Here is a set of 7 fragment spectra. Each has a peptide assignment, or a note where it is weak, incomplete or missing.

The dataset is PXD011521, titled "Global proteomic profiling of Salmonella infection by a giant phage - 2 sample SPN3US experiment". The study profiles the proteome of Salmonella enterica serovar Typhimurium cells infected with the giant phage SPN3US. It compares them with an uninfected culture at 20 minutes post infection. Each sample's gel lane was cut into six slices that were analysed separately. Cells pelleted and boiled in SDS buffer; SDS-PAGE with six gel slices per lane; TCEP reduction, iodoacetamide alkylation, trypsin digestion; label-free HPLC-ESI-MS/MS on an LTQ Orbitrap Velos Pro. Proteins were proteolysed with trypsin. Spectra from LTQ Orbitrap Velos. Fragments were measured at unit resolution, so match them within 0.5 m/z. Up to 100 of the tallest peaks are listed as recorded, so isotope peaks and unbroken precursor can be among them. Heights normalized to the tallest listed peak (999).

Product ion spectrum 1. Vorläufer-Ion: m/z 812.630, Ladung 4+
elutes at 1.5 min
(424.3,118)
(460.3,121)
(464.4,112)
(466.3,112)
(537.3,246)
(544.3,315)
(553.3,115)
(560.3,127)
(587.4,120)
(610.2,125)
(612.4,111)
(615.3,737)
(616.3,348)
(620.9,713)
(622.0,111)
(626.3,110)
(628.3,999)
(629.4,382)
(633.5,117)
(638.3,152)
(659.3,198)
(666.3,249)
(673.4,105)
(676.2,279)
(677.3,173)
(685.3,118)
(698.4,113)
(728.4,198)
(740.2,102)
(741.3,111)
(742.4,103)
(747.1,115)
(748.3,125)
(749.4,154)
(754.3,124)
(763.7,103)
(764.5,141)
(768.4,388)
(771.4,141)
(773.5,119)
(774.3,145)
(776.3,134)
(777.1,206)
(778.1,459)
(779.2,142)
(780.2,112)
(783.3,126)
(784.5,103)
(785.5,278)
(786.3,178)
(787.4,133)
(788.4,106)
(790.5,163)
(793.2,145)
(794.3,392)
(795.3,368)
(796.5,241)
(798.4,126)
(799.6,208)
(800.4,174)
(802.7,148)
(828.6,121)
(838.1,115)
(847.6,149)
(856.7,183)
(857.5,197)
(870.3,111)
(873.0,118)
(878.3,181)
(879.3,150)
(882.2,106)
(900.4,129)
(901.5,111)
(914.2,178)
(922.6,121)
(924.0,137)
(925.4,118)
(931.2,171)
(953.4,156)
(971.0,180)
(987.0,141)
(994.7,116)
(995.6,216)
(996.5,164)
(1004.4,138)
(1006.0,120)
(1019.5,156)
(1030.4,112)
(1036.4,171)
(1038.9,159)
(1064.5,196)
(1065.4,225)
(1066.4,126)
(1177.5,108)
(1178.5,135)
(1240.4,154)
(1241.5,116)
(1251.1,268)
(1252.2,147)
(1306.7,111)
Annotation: y4 = 544.3 | y5 +A = 615.3 | y6 +I = 728.4 | y7 +G = 785.5 | y11++ = 620.9 | y13++ +WQ = 778.1 | y14++ +T = 828.6 | b6 = 676.2 | b8 +SD = 878.3 | b9 +W = 1064.5 | b10 +L = 1177.5 | b15++ = 847.6 | b17++ +WQ = 1004.4 | b6-NH3 = 659.3 | y7-NH3 or b13++ = 768.4 | a9 or y18++ = 1036.4 | y5 isotope = 616.3 | y7 isotope = 786.3
Possible peptides:
- LAYDNVSDWLENN(+0.98)GTWQPDNEGIAQQIR 40%
- LAYDNVSDWLENNGTWQPDNEGIAQQIR at M+1 30%
- LAYDNVSDWLEN(+0.98)NGTWQPDNEGIAQQIR 5%
- LAYDN(+0.98)VSDWLENNGTWQPDNEGIAQQIR 5%
A deamidated peptide is hard to tell from a heavier isotope of the unmodified one.

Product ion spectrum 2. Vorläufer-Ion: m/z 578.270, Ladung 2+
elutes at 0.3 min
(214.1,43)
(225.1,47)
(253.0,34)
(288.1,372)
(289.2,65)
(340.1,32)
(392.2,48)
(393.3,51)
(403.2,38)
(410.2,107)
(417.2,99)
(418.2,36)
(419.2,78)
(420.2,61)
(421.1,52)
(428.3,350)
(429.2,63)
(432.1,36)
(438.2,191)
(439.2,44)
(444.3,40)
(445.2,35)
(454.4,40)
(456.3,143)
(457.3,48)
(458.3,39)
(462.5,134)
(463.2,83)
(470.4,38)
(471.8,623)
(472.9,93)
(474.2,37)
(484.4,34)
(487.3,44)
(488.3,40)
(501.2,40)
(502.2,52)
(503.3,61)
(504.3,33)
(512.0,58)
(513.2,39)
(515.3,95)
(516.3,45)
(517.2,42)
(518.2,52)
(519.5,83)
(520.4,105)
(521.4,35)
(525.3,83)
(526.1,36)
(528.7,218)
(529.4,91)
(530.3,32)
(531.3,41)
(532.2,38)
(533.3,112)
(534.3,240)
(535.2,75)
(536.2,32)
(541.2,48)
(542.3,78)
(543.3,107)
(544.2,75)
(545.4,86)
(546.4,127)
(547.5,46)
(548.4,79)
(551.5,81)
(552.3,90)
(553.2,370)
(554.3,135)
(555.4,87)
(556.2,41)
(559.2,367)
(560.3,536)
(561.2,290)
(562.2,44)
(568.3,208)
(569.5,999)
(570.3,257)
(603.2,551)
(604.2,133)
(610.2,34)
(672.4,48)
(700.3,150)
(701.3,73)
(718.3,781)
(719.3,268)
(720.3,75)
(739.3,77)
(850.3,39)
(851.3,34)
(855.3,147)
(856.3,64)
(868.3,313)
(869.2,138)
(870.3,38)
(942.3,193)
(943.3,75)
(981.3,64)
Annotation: y2 +LR = 288.1 | y3 +E = 417.2 | y5 +GE = 603.2 | y6 +N(+0.98) = 718.3 | y7 +H = 855.3 | y7++ = 428.3 | y8 +S = 942.3 | y8++ = 471.8 | y9++ +N = 528.7 | b2 +VN = 214.1 | b4 +SH = 438.2 | b5 +N(+0.98) = 553.2 | b6 +G = 610.2 | b7 +E = 739.3 | b8 +E = 868.3 | b9 +L = 981.3 | y6-H2O = 700.3 | b8-H2O = 850.3 | a4 = 410.2 | precursor-H2O++ = 569.5 | y3 isotope = 418.2 | b4 isotope = 439.2 | b5 isotope = 554.3 | y5 isotope = 604.2 | y6 isotope = 719.3 | y7 isotope = 856.3 | b8 isotope = 869.2 | y8 isotope = 943.3
Possible peptides:
- VNSHN(+0.98)GEELR 99%
Chemical formula: C46H74N16O19 | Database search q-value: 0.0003 | Order not shown by the fragments: none

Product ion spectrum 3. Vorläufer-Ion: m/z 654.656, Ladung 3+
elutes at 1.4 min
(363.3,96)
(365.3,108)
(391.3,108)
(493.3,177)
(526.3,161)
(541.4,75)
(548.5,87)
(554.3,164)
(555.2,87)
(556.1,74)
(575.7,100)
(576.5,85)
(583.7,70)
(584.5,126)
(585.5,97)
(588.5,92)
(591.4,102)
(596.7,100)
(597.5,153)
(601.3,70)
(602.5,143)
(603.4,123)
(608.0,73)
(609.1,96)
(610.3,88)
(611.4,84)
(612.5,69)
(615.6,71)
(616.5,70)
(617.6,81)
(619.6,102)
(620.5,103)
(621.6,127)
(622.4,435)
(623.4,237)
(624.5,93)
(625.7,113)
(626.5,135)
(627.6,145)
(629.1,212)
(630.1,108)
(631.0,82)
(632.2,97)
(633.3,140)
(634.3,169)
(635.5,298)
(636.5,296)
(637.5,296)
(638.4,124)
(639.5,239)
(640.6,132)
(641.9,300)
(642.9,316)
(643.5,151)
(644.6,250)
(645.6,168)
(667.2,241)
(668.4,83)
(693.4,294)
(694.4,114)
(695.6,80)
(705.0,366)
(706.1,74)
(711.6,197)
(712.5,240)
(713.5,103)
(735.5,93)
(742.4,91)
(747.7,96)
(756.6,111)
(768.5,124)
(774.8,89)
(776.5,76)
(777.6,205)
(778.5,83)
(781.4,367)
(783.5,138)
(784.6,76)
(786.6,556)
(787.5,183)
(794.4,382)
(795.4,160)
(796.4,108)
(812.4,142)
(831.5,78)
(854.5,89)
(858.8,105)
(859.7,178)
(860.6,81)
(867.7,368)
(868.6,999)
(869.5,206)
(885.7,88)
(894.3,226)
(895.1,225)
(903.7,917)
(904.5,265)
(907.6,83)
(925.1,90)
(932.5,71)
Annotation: y2 +W(+3.99)R = 365.3 | y3 +Q = 493.3 | y4 +E = 622.4 | y5 +A = 693.4 | y6 +T = 794.4 | y7 +L = 907.6 | y9++ +ST = 548.5 | y10++ +A = 583.7 | y12++ +IE = 705.0 | y13++ +Y = 786.6 | y14++ +Y = 867.7 | y15++ +A = 903.7 | b4 = 391.3 | b5 +Y = 554.3 | b12++ = 635.5 | b14++ +AE = 735.5 | y6-H2O = 776.5 | y5 isotope = 694.4 | y6 isotope = 795.4
Possible peptides:
- GVAYYIEASTLTAEQW(+3.99)R 90%
Chemical formula: C88H132N22O29 | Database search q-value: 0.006 | Order not shown by the fragments: G1-V2, I6-E7, S9-T10, W16-R17

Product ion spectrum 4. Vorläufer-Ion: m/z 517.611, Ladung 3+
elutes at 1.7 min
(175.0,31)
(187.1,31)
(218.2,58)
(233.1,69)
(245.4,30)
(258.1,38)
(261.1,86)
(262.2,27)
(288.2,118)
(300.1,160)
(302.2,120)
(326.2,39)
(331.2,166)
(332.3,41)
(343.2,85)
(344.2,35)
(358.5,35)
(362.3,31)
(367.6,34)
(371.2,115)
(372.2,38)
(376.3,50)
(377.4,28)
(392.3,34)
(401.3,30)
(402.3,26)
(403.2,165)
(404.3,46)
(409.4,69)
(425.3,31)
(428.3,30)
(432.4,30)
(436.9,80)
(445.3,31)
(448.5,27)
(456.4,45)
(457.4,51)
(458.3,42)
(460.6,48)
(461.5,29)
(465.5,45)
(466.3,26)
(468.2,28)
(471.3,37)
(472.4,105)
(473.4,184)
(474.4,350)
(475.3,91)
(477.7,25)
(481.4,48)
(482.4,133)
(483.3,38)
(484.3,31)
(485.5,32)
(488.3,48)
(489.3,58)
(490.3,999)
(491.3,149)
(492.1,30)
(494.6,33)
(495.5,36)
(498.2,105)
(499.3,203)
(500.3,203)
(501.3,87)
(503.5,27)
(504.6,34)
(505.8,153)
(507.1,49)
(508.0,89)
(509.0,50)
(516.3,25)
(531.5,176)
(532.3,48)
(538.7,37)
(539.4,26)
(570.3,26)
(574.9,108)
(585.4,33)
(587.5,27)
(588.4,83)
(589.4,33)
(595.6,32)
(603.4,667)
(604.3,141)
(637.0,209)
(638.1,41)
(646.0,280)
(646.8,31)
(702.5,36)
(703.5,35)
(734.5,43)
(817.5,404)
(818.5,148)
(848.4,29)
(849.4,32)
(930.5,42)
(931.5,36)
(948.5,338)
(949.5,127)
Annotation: y1 +R = 175.0 | y2 +I = 288.2 | y3 +D = 403.2 | y4 +S = 490.3 | y5 +L = 603.4 | y5++ = 302.2 | y7 +NM = 848.4 | y8++ +N(+0.98) = 482.4 | y11++ +TII = 646.0 | b2 +FI = 261.1 | b3 +T = 362.3 | b5 +II = 588.4 | b7 +N(+0.98)N = 817.5 | b8 +M = 948.5 | b8++ = 474.4 | b9++ +L = 531.5 | b10++ +S = 574.9 | y5-H2O = 585.4 | y11-H2O++ = 637.0 | b5-H2O = 570.3 | b6-H2O++ = 343.2 | a2 = 233.1 | y3 isotope = 404.3 | y4 isotope = 491.3 | b5 isotope = 589.4 | y5 isotope = 604.3 | b7 isotope = 818.5 | b8 isotope = 949.5
Possible peptides:
- FITIIN(+0.98)NMLSDIR 50%
- FITIINN(+0.98)MLSDIR 45%
These differ only in where the modification sits.

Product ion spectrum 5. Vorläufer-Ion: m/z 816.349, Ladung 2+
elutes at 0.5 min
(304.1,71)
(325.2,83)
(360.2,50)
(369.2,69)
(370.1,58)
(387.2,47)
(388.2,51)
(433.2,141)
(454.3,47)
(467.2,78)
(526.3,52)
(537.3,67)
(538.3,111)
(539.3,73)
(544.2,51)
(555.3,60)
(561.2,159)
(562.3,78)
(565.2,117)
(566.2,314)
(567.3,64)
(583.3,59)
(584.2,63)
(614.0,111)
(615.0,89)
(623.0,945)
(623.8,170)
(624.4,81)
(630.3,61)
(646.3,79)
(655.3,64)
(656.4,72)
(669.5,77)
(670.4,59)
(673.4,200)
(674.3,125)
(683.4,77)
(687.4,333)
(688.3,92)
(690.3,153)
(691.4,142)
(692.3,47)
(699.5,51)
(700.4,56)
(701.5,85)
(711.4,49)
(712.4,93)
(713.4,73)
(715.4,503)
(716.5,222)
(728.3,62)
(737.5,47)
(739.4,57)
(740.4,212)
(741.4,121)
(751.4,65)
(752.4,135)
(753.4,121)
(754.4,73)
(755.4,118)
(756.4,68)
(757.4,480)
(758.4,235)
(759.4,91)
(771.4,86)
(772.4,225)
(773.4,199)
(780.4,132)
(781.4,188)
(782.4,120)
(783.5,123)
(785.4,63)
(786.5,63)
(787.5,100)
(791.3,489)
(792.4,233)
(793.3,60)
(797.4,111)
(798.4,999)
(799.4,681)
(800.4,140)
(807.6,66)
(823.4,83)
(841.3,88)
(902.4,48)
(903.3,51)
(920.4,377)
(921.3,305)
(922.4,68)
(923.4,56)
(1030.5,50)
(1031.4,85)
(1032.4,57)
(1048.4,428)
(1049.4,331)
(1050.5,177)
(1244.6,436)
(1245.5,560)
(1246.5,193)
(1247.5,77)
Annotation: y2 +ER = 304.1 | y3 +E = 433.2 | y4 +Q = 561.2 | y5 +E = 690.3 | y6 +T = 791.3 | y7 +E = 920.4 | y8 +Q = 1048.4 | y10 +PV = 1244.6 | y10++ = 623.0 | y11++ +Q(+0.98) = 687.4 | b3 +EEQ(+0.98) = 388.2 | b5 +PV = 584.2 | b6 +Q = 712.4 | b7 +E = 841.3 | y4-NH3 = 544.2 | y7-H2O = 902.4 | y7-NH3 = 903.3 | y8-H2O = 1030.5 | y8-NH3 = 1031.4 | b4-H2O = 467.2 | b5-H2O = 566.2 | b7-H2O = 823.4 | a3 = 360.2 | y4 isotope = 562.3 | y6 isotope = 792.4 | y8-NH3 isotope = 1032.4 | y8 isotope = 1049.4
Possible peptides:
- EEQ(+0.98)PVQETEQEER 60%
- EEQPVQ(+0.98)ETEQEER 30%
These differ only in where the modification sits.

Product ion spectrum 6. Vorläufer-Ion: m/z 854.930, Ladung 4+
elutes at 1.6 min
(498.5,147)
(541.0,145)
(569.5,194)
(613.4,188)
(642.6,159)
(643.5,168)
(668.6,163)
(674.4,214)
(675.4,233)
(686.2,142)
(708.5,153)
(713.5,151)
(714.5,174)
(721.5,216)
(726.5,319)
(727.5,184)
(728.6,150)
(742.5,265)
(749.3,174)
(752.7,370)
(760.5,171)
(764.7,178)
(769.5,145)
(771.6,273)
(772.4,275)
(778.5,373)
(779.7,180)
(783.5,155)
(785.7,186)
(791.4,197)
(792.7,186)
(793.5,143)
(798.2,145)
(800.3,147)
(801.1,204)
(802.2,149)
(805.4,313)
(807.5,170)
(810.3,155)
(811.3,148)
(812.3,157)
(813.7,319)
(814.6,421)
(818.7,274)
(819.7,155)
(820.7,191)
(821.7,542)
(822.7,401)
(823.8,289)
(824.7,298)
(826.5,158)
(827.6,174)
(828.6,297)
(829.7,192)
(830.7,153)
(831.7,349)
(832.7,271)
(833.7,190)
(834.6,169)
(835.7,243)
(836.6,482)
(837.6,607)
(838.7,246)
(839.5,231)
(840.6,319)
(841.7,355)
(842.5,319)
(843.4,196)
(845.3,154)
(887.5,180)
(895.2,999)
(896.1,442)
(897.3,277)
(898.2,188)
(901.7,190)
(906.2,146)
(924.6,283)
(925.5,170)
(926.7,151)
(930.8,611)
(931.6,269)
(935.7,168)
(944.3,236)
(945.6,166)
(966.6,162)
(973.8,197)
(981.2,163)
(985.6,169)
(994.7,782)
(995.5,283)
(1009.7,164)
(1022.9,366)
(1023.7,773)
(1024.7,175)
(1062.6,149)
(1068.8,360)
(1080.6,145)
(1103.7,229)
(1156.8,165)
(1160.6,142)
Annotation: y5 = 643.5 | y8 +PAL = 924.6 | y9 +R = 1080.6 | y16++ = 930.8 | y17++ +A = 966.6 | y18++ +G = 994.7 | y19++ +G = 1023.7 | y30+++ = 1068.8 | b5 = 498.5 | b6 +D = 613.4 | b7 +I = 726.5 | b11 = 1160.6 | b16++ = 778.5 | b18++ +AF = 887.5 | b7 isotope = 727.5 | y8 isotope = 925.5
Possible peptides:
- IVTALDIM(+15.99)TEGPLGGAAFNN(+0.98)EFGRPALTGYFR at M+1 50%
- IVTALDIM(+15.99)TEGPLGGAAFN(+0.98)NEFGRPALTGYFR at M+1 30%
- IVTALDIM(+15.99)TEGPLGGAAFNNEFGRPALTGYFR at M+2 10%
A deamidated peptide is hard to tell from a heavier isotope of the unmodified one.

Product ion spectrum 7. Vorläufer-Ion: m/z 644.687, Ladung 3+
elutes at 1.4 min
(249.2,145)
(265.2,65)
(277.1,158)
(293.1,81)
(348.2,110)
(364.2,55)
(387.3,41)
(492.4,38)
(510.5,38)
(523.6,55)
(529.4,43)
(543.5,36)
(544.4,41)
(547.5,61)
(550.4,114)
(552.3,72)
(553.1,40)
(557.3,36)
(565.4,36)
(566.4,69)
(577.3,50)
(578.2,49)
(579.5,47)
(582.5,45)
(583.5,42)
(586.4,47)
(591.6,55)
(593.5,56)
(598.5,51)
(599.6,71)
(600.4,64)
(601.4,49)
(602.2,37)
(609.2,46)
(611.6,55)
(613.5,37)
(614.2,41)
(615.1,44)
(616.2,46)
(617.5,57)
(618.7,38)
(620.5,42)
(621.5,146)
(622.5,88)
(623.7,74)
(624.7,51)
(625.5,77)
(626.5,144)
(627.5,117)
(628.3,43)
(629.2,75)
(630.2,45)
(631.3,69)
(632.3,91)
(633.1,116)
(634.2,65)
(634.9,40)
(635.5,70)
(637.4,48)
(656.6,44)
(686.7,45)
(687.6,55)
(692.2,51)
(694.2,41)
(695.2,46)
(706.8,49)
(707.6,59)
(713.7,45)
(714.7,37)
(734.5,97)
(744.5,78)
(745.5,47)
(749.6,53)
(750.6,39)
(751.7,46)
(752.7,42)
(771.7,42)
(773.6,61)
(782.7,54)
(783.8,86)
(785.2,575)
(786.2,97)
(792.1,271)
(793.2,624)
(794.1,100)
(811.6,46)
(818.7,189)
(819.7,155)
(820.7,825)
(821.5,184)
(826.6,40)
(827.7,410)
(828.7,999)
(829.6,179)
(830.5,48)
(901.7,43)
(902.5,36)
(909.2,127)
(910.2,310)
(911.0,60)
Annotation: y3 +LVR = 387.3 | y4 +Y = 550.4 | y5 +A = 621.5 | y6 +L = 734.5 | y14++ = 793.2 | y15++ +A = 828.7 | y16++ +Y = 910.2 | b2 +IY = 277.1 | b3 +A = 348.2 | b5 +PV = 544.4 | a2 = 249.2
Possible peptides:
- IYAPVGTH(+15.99)ETLLAYLVR 60%